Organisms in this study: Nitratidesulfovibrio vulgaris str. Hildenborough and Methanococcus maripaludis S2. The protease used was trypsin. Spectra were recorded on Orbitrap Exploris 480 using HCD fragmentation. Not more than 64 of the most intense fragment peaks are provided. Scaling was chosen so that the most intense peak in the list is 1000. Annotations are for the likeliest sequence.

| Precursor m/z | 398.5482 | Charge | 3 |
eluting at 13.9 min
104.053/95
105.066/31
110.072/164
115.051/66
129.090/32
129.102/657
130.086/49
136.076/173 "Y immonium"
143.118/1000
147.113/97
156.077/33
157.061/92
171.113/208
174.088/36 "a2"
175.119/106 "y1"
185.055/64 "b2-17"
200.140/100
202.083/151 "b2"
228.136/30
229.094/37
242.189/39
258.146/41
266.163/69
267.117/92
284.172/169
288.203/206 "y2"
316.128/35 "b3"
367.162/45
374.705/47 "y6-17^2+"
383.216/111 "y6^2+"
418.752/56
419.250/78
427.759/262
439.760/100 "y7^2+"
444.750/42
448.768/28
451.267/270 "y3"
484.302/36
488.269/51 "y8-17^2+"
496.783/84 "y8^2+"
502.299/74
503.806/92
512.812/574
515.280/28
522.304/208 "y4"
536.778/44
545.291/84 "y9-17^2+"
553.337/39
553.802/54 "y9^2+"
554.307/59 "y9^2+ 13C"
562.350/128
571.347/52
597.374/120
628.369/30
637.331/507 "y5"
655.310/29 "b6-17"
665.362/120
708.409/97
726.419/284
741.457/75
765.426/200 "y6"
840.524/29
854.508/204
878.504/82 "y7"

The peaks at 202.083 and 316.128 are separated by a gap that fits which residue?
Difference 114.045, in line with asparagine (N) (residue mass 114.043).

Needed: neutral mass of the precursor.
1192.623 Da, found by subtracting 1.00728 from the m/z and multiplying the difference by 3.

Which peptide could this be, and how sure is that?
#1 SNNLKDAYIR: 99%
Probable co-eluting peptide: AVGIKESLIHK/3 at m/z 398.91, with y1 147.11, b2 171.11, b3 228.14, y2 284.17, y5 597.37, y6 726.42, y7 854.51